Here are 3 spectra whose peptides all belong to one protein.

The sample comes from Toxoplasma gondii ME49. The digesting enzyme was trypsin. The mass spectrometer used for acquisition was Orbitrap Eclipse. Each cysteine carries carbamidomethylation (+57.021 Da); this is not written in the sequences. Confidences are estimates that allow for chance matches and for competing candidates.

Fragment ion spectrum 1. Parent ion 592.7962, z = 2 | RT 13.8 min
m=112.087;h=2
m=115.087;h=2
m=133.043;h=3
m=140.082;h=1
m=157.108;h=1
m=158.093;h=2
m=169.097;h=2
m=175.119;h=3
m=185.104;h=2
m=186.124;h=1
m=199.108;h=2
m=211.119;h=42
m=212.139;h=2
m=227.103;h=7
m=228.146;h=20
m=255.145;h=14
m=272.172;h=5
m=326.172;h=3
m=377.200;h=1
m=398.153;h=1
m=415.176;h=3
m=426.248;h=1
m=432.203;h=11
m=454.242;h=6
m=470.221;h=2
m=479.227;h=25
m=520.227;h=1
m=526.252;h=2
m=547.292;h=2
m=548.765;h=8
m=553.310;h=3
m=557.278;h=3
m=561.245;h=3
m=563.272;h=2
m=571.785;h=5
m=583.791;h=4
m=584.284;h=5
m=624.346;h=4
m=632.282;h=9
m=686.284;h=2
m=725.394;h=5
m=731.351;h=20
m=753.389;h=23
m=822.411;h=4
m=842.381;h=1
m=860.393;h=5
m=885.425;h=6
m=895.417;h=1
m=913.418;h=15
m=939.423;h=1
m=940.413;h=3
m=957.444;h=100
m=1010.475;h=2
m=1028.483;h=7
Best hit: ARPEVAECPR (99%)
Ion assignments: 175.119 is y1+, 272.172 is y2+, 432.203 is y3+, 561.245 is y4+, 632.282 is y5+, 731.351 is y6+, 860.393 is y7+, 957.444 is y8+, 479.227 is y8++, 557.278 is y9++, 228.146 is b2+, 454.242 is b4+, 553.310 is b5+, 624.346 is b6+, 753.389 is b7+, 377.200 is b7++, 913.418 is b8+, 1010.475 is b9+, 157.108 is y1-H2O+, 158.093 is y1-NH3+, 255.145 is y2-NH3+, 415.176 is y3-NH3+, 842.381 is y7-H2O+, 940.413 is y8-NH3+, 470.221 is y8-H2O++, 548.765 is y9-NH3++, 211.119 is b2-NH3+, 895.417 is b8-H2O+, 426.248 is a4+, 725.394 is a7+, 885.425 is a8+, 583.791 is precursor-H2O++, 584.284 is precursor-NH3++, 199.108 is PE-CO internal, 227.103 is PE internal, 326.172 is PEV internal, 526.252 is PEVAE internal, 686.284 is PEVAEC internal, 112.087 is imm(R-NH3), 133.043 is imm(C(cam))

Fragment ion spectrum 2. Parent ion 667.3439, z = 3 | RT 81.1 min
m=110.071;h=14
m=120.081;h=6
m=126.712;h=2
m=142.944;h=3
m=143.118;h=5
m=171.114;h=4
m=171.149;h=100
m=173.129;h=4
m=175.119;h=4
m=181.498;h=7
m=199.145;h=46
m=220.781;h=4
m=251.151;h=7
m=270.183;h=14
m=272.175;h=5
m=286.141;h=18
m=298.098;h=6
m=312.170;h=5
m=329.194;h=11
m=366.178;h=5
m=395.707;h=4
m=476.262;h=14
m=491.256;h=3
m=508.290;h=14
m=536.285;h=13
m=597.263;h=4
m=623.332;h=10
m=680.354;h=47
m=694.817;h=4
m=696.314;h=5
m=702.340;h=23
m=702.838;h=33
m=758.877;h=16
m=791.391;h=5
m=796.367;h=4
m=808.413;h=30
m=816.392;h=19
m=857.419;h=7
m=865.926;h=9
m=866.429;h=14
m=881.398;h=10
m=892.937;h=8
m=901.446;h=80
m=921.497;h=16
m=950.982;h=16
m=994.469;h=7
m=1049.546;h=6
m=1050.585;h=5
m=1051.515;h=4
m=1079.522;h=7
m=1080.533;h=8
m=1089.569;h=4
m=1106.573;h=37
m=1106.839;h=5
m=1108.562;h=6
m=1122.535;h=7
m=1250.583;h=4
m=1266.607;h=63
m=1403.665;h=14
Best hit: VVAVDLHCGQIQGFFGPR (99%)
Ion assignments: 175.119 is y1+, 272.175 is y2+, 329.194 is y3+, 476.262 is y4+, 623.332 is y5+, 312.170 is y5++, 680.354 is y6+, 808.413 is y7+, 921.497 is y8+, 1049.546 is y9+, 1106.573 is y10+, 1266.607 is y11+, 1403.665 is y12+, 702.340 is y12++, 758.877 is y13++, 816.392 is y14++, 865.926 is y15++, 901.446 is y16++, 950.982 is y17++, 199.145 is b2+, 270.183 is b3+, 1079.522 is b10+, 791.391 is y7-NH3+, 857.419 is y15-NH3++, 892.937 is y16-NH3++, 171.149 is a2+, 143.118 is VA-CO internal, 171.114 is VA internal, 251.151 is LH internal, 286.141 is AVD internal, 298.098 is HC internal, 366.178 is DLH internal, 110.071 is imm(H), 120.081 is imm(F), 702.838 is y12++ M+1, 866.429 is y15++ M+1, 1080.533 is b10+ M+1

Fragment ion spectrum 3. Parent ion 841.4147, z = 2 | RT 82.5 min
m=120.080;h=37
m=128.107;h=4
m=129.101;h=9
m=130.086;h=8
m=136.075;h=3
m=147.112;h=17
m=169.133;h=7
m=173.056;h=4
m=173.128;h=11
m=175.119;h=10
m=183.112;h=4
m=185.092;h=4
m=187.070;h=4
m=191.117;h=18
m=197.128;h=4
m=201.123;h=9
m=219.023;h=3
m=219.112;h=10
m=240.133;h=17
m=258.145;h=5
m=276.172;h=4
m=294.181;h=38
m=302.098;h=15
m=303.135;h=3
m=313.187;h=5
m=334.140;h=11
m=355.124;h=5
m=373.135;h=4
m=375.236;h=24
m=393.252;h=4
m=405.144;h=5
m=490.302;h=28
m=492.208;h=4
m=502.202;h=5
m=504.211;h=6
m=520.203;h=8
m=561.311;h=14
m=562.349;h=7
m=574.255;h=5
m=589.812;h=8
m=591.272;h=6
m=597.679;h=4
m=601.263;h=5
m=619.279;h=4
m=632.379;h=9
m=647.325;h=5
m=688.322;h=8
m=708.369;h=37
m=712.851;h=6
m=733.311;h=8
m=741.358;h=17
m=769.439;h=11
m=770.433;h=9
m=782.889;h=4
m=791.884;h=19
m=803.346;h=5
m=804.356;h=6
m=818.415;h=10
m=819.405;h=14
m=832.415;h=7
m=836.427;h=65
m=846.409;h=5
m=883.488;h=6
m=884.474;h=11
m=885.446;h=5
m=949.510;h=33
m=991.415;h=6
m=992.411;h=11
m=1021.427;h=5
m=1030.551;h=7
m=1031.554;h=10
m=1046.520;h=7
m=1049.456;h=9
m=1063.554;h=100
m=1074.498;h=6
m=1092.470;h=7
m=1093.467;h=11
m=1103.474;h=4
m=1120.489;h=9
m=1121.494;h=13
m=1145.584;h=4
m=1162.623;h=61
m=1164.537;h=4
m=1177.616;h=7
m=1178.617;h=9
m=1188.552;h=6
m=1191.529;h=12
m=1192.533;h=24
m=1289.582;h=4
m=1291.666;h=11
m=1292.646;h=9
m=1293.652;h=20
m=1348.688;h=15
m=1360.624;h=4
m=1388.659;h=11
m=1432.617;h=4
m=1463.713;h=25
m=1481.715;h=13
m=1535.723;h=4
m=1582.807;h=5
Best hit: FADGEVNIQFADSLR (99%)
Ion assignments: 175.119 is y1+, 375.236 is y3+, 708.369 is y6+, 836.427 is y7+, 949.510 is y8+, 1063.554 is y9+, 1162.623 is y10+, 1291.666 is y11+, 1348.688 is y12+, 1463.713 is y13+, 219.112 is b2+, 334.140 is b3+, 520.203 is b5+, 619.279 is b6+, 733.311 is b7+, 818.415 is y7-H2O+, 819.405 is y7-NH3+, 1046.520 is y9-NH3+, 601.263 is b6-H2O+, 1289.582 is b12-H2O+, 191.117 is a2+, 492.208 is a5+, 832.415 is precursor-H2O++, 173.056 is DG internal, 187.070 is AD internal, 302.098 is DGE internal, 373.135 is ADGE internal, 120.080 is imm(F)
Likely co-fragmented peptide: VTGMDFFNHAAPVFK [z=2] - 147.112 is y1+, 201.123 is b2+, 258.145 is b3+, 294.181 is y2+, 393.252 is y3+, 490.302 is y4+, 504.211 is b5+, 632.379 is y6+, 769.439 is y7+, 1030.551 is y9+, 1049.456 is b9+, 1120.489 is b10+, 1177.616 is y10+, 1191.529 is b11+, 1292.646 is y11+

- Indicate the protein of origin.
  ribose-phosphate diphosphokinase (TGME49_220100, S8F5K6).

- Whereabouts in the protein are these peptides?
  FADGEVNIQFADSLR (269-283), VVAVDLHCGQIQGFFGPR (358-375), ARPEVAECPR (517-526).

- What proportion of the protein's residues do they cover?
  Covered residues: 43/557 (8%).